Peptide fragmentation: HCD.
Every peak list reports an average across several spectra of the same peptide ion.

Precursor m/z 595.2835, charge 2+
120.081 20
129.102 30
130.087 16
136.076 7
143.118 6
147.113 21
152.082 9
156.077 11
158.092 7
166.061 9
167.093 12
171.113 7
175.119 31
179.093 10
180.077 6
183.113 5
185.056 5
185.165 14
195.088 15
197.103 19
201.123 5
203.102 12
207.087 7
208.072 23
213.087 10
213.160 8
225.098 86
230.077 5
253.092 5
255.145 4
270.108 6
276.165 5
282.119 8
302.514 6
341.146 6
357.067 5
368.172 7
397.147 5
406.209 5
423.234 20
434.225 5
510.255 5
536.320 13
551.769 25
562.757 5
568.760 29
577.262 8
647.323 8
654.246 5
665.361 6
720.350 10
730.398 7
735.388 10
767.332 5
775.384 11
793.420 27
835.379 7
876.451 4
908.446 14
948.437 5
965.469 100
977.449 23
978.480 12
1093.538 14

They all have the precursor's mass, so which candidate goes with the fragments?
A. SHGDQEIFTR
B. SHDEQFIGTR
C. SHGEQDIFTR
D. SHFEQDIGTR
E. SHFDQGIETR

(A)

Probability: 99%
Peak annotations: 120.08 [F immonium] | 158.09 [y1-NH3] | 167.09 [int HG-CO] | 175.12 [y1] | 195.09 [int HG] | 197.10 [a2] | 207.09 [b2-H2O] | 225.10 [b2] | 276.17 [y2] | 282.12 [b3] | 397.15 [b4] | 406.21 [y3-NH3] | 423.23 [y3] | 536.32 [y4] | 551.77 [y9++] | 654.25 [b6] | 665.36 [y5] | 767.33 [b7] | 793.42 [y6] | 908.45 [y7] | 948.44 [y8-NH3] | 965.47 [y8]